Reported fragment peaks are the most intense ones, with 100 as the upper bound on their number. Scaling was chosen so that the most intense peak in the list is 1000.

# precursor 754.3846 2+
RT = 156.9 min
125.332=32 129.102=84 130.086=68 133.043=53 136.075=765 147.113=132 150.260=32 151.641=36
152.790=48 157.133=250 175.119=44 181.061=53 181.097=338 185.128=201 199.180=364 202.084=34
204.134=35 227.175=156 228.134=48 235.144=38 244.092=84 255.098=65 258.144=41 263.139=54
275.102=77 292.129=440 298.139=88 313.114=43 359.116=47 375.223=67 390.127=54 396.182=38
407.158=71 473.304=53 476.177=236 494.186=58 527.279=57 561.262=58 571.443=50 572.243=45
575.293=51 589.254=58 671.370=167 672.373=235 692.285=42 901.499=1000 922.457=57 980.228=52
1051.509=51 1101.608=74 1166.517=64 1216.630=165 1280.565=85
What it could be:
1) YQDSIPTSQLVEK, probability 99%
Modifications: none
Elemental formula: C66H106N16O24
Calculated monoisotopic mass: 1506.7566 Da
Precursor error: -1.3 ppm
Cleavages seen: 6 of 12
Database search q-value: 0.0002
Precursor neutral mass: 1506.755 Da
Residues the ladder does not order: Y1-Q2, P6-L10, V11-E12
Fragment matches: y1-H2O = 129.10, y1-NH3 = 130.09, Y immonium = 136.08, y1 = 147.11, int. QD = 244.09, y2-H2O = 258.14, b2-NH3 = 275.10, b2 = 292.13, y3 = 375.22, b3-NH3 = 390.13, b3 = 407.16, b4-H2O = 476.18, b4 = 494.19, int. PTSQL = 527.28, b5-H2O = 589.25, y8 = 901.50, y10 = 1101.61, y11 = 1216.63

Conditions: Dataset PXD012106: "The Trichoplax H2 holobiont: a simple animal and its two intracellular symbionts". The sample under study is from Trichoplax sp. H2. Recorded for this sample: material: whole animals. Enzymatic digestion was performed using trypsin. Instrument = Q Exactive; fragmentation = HCD.